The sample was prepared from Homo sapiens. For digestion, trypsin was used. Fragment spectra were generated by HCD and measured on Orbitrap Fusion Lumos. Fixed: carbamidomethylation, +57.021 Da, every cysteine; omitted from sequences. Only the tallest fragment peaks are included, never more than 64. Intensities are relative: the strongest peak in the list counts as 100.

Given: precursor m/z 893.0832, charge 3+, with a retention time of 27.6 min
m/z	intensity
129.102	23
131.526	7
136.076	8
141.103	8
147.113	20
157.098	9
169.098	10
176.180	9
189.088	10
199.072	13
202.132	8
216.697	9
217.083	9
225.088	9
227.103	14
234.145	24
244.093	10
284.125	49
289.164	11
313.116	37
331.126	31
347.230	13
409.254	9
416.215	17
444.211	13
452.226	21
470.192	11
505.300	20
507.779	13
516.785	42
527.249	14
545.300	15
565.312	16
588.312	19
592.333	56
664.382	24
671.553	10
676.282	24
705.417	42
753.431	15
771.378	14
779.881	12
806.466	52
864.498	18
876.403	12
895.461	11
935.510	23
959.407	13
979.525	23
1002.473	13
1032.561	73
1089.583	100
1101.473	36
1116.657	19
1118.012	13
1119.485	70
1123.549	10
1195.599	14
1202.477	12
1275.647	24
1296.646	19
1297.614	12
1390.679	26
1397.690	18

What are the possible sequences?
ESNITEKDSDPADGEGPETLSSALSK (firm)

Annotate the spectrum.
129.10 = y1-H2O, 141.10 = internal PA-CO, 147.11 = y1, 169.10 = internal PA, 189.09 = a2, 199.07 = b2-H2O, 217.08 = b2, 227.10 = internal PE, 234.15 = y2, 244.09 = internal ADG, 284.13 = internal DPA, 313.12 = b3-H2O, 331.13 = b3, 347.23 = y3, 416.22 = a4, 444.21 = b4, 470.19 = internal PADGE, 505.30 = y5, 507.78 = y10-H2O++, 516.79 = y10++, 527.25 = b5-H2O, 545.30 = y11++, 592.33 = y6, 705.42 = y7, 771.38 = y16-NH3++, 779.88 = y16++, 806.47 = y8, 935.51 = y9, 1002.47 = y20++, 1032.56 = y10, 1089.58 = y11, 1101.47 = b10-H2O, 1119.49 = b10, 1275.65 = y13, 1390.68 = y14